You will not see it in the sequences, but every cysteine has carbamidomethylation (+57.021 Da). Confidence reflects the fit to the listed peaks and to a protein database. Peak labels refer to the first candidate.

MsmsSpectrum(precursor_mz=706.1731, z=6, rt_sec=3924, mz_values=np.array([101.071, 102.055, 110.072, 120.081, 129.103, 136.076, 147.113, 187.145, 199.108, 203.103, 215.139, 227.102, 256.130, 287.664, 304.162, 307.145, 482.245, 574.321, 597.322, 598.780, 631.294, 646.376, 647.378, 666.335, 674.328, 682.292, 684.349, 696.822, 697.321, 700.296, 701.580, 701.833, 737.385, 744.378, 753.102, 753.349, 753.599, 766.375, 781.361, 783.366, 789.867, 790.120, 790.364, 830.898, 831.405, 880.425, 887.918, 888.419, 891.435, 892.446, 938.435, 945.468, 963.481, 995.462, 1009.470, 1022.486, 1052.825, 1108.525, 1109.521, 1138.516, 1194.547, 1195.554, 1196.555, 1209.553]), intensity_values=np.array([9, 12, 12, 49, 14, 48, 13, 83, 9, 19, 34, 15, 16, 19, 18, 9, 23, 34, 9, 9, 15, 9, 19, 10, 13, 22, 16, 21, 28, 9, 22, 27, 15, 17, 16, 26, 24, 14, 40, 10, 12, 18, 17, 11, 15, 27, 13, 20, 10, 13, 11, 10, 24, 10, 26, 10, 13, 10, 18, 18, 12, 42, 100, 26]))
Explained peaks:
y(1)	147.113
y(5)	574.321
y(5)^2+	287.664
y(6)	737.385
y(8)	963.481
y(8)^2+	482.245
b(5)	631.294
b(6)	744.378
b(11)^2+	666.335
b(28)^3+	1052.825
y(1)-H2O	129.103
y(8)-H2O	945.468
b(5)-H2O^2+	307.145
internal-PSA	256.130
imm(Q)	101.071
imm(E)	102.055
imm(H)	110.072
imm(F)	120.081
imm(Y)	136.076
Best hit: IHDQHLPQQFSTNATHTICPSAGSHDQFLPEYPTQTK
Assignment confidence: good, 90%
Modified residues: only the fixed ones; Chemical formula: C185H275N53O60S; Theoretical neutral mass: 4230.9818 Da; Mass error: +3.1 ppm; Matched intensity: 28%; Cleavages seen: 8 of 36; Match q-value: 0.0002; Measured neutral mass: 4230.995 Da; Stretches of unproven order: I1-H5, P7-S11, T12-F28, P30-E31, P33-T36

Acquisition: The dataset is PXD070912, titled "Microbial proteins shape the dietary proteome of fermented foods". Sample conditions: material: tempeh; extract: SDS lysate, S-Trap tryptic peptides. Protease: trypsin. Tandem mass spectra were obtained on Orbitrap Exploris 480 by means of HCD fragmentation.